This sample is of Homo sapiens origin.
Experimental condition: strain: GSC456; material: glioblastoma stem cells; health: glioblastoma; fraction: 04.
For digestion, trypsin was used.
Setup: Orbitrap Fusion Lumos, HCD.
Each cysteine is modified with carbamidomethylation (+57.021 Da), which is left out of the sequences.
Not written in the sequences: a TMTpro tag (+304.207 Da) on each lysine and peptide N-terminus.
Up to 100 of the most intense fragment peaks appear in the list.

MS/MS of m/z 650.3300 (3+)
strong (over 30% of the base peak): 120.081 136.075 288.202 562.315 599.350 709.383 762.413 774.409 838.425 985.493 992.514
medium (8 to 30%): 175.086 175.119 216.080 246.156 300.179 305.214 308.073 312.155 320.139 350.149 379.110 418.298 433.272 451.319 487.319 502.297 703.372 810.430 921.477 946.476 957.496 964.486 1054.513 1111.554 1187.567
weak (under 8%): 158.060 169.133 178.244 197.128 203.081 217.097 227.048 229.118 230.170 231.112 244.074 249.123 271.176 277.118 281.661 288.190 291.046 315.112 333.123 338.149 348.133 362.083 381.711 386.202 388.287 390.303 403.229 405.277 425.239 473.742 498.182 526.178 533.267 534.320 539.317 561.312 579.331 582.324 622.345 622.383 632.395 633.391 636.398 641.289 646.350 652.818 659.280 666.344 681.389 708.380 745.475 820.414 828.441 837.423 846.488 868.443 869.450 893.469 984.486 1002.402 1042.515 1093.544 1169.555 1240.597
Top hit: QEFEFW[Oxidation]YPVDLR, 0.90
Modified residues: oxidation on W6 | Molecular formula: C87[13C]7H130N18[15N]2O25 | Monoisotopic mass: 1947.9692 Da | Share of listed intensity explained: 67% | Protein: Leucine--tRNA ligase, cytoplasmic (LARS1, Q9P2J5) | Position in protein: 660-671 | Species: Homo sapiens | Order not fixed by the main ion series: none
Peak identities:
838.425  b4
599.350  y5
288.202  y2
120.081  imm F
562.315  b2
762.413  y6
709.383  b3
985.493  b5
136.075  imm Y
433.272  b1
946.476  y7-H2O
964.486  y7
1111.554  y8
810.430  a4
175.119  y1
300.179  y5²⁺
1187.567  b6
350.149  FW[Oxidation] internal
312.155  PVD internal
502.297  y4
957.496  a5
305.214  tag ion
277.118  EF internal
473.742  y7-H2O²⁺
681.389  a3
403.229  y3
534.320  a2
582.324  y5-NH3
1240.597  y9
169.133  PV-CO internal
381.711  y6²⁺
386.202  y3-NH3
271.176  y2-NH3
1093.544  y8-H2O
249.123  EF-CO internal
197.128  PV internal
425.239  PVDL internal
405.277  a1
229.118  DL internal
1169.555  b6-H2O
820.414  b4-H2O